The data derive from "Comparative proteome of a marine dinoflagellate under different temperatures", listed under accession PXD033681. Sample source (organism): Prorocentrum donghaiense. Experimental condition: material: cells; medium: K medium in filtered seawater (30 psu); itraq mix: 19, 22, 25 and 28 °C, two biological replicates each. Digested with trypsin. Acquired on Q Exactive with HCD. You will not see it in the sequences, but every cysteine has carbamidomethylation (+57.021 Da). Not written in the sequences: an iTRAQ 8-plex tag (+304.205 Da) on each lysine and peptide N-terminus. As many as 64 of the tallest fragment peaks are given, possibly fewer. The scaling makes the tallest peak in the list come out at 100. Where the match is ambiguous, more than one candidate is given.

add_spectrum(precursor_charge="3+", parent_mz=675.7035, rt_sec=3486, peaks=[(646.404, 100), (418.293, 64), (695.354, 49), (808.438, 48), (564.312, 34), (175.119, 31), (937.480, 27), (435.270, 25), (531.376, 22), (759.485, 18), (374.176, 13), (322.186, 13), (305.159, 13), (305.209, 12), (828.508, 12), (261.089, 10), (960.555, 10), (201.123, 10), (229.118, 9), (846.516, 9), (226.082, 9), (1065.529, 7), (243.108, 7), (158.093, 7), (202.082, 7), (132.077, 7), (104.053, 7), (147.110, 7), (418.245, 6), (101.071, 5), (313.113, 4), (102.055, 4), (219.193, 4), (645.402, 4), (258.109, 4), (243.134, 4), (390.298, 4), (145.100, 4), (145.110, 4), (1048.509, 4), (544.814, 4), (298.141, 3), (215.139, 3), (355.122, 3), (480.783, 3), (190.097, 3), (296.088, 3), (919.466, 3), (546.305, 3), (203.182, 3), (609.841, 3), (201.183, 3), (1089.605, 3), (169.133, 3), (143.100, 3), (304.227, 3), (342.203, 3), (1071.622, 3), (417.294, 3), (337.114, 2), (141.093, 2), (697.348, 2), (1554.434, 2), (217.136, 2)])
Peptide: LLDLSNQELMELFR (confidence 99%)
Modifications: only the fixed ones; Chemical formula: C83[13C]7H149N22[15N]O27S; Calculated mass: 2024.0919 Da; Share of listed intensity explained: 86%; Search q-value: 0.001; Observed mass: 2024.089 Da; Order taken from the database: none
Fragment ions: 646.404: b3, 418.293: b1, 695.354: y5, 808.438: y6, 564.312: y4, 175.119: y1, 937.480: y7, 435.270: y3, 531.376: b2, 759.485: b4, 374.176: ELM internal, 322.186: y2, 305.159: y2-NH3, 305.209: tag ion, 828.508: b5-H2O, 261.089: ME internal, 960.555: b6, 201.123: LS internal, 229.118: LD internal, 846.516: b5, 1065.529: y8, 243.108: NQ internal, 158.093: y1-NH3, 202.082: SN internal, 104.053: imm(M), 418.245: y3-NH3, 101.071: imm(Q), 102.055: imm(E), 258.109: QE internal, 243.134: EL internal, 390.298: a1, 1048.509: y8-NH3, 215.139: EL-CO internal, 919.466: y7-H2O, 546.305: y4-H2O, 342.203: LDL internal